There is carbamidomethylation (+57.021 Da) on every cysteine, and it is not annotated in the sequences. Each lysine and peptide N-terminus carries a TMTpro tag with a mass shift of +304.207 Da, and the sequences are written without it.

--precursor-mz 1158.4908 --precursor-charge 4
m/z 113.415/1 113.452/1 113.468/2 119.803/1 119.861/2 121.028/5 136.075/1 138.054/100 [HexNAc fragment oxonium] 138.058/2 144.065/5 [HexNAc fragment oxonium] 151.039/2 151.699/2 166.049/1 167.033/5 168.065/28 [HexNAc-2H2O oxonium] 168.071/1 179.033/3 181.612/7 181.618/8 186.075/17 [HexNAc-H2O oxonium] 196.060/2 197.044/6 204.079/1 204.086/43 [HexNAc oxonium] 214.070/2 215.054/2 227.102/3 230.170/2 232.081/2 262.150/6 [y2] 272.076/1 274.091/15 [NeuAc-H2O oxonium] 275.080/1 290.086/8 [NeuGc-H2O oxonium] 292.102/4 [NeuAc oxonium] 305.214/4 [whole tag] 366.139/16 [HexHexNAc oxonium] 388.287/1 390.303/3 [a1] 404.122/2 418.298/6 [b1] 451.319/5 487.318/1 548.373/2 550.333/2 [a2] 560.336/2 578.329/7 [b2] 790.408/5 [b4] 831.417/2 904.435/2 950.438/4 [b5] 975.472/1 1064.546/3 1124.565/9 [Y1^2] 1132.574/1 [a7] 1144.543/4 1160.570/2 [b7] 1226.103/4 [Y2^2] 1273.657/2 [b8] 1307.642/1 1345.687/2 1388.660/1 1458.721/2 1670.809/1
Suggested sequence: LCPDCPLLAPLN[+2585.8996]DSR
ID confidence: strong
Precursor error: -1.3 ppm | Cleavages seen: 7 of 14 | Observed mass: 4629.934 Da

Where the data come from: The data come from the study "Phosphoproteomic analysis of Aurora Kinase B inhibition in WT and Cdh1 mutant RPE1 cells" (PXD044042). Material from Homo sapiens was analysed. The study asks how inhibition of Aurora kinase B with barasertib changes protein phosphorylation in wild-type and Cdh1 mutant RPE1 cells. Conditions were multiplexed with TMT16 labelling, and phosphopeptides were enriched and analysed; both runs hold the pooled labelled mix. Conditions of this sample: strain: RPE1; material: cells; tmt mix: wild type and Cdh1 mutant, barasertib and untreated. The enzyme used for digestion was trypsin. Instrument and fragmentation method: Orbitrap Eclipse, HCD.